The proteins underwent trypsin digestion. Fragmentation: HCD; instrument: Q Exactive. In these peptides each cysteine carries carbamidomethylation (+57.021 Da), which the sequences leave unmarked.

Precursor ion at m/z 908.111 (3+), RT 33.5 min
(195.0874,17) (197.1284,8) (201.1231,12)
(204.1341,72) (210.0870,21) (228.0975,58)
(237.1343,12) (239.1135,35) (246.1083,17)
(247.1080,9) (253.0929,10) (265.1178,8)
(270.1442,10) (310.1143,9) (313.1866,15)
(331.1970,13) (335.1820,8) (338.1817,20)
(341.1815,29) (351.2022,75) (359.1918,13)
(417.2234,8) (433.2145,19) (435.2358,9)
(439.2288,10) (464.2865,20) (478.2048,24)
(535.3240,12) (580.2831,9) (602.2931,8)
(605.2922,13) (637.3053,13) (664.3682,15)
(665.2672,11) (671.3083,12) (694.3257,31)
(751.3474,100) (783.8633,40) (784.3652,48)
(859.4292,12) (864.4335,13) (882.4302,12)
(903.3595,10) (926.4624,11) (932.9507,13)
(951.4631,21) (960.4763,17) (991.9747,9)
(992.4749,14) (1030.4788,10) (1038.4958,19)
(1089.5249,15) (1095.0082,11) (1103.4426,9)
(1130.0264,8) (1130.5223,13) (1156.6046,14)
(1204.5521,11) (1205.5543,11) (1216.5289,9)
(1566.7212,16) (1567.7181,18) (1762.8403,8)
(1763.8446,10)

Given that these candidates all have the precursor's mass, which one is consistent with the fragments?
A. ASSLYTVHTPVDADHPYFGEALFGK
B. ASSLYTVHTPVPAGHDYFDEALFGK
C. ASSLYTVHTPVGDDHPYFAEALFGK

B, which is ASSLYTVHTPVPAGHDYFDEALFGK. b and y ions with a match: 14 for A, 18 for B and 14 for C.

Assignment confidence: 0.99
Annotation:
204.1341	y2+ +GK
351.2022	y3+ +F
464.2865	y4+ +L
535.3240	y5+ +A
664.3682	y6+ +E
926.4624	y8+ +FD
1089.5249	y9+ +Y
1204.5521	y10+ +D
671.3083	y11++ +H
1566.7212	y14+ +PAG
783.8633	y14++
1762.8403	y16+ +PV
246.1083	b3+ +ASS
359.1918	b4+ +L
859.4292	b8+
960.4763	b9+ +T
1156.6046	b11+ +PV
1130.0264	b21++
991.9747	y18-H2O++
228.0975	b3-H2O+
341.1815	b4-H2O+
605.2922	b6-H2O+
331.1970	a4+
195.0874	int GH
197.1284	int PV
201.1231	int SL
237.1343	int VH
239.1135	int HT
247.1080	int YT-H2O
253.0929	int HD
265.1178	int YT
310.1143	int GHD
338.1817	int TVH
435.2358	int VHTP
439.2288	int TVHT
478.2048	int PAGHD
784.3652	y14++ 13C
992.4749	y18-H2O++ 13C
1130.5223	b21++ 13C
1205.5543	y10+ 13C
1567.7181	y14+ 13C
1763.8446	y16+ 13C